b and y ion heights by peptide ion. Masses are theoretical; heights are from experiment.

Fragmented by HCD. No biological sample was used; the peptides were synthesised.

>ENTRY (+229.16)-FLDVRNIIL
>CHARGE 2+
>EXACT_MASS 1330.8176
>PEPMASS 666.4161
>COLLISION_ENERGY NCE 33
|m/z|Abundance|Annotation|
|-----|-----|-----|
|245.186|3|y2|
|377.239|8|b1|
|430.763|7|b5++|
|487.785|9|b6++|
|490.323|4|b2|
|544.327|13|b7++|
|600.869|26|b8++|
|605.350|100|b3|
|628.414|2|y5|
|704.418|4|b4|
|727.482|89|y6|
|842.509|4|y7|
|955.594|5|y8|
|1087.646|1|b7|

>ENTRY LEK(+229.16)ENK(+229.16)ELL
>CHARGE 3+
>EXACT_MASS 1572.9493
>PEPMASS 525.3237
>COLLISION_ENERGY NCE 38
|m/z|Abundance|Annotation|
|-----|-----|-----|
|132.102|21|y1|
|243.134|56|b2|
|245.186|22|y2|
|300.700|30|b3++|
|365.221|4|b4++|
|422.242|5|b5++|
|600.392|48|b3|
|600.871|78|b6++|
|665.393|100|b7++|
|666.419|67|y7++|
|721.935|18|b8++|
|729.434|15|b4|
|730.940|27|y8++|
|731.486|31|y4|
|843.477|8|b5|
|845.529|16|y5|
|974.572|6|y6|

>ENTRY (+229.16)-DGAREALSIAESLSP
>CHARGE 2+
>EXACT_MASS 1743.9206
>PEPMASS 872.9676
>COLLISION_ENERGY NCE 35
|m/z|Abundance|Annotation|
|-----|-----|-----|
|116.071|22|y1|
|203.103|29|y2|
|345.197|7|b1|
|471.764|3|b7++|
|515.280|13|b8++|
|571.822|15|b9++|
|607.341|25|b10++|
|629.357|2|b4|
|671.862|78|b11++|
|672.362|29|y13++|
|700.873|4|y14++|
|715.378|100|b12++|
|771.920|30|b13++|
|815.436|41|b14++|
|942.521|3|b7|
|1029.553|3|b8|
|1142.637|4|b9|
|1213.674|4|b10|
|1342.716|7|b11|
|1343.717|3|y13|
|1400.738|3|y14|
|1429.748|8|b12|
|1542.833|3|b13|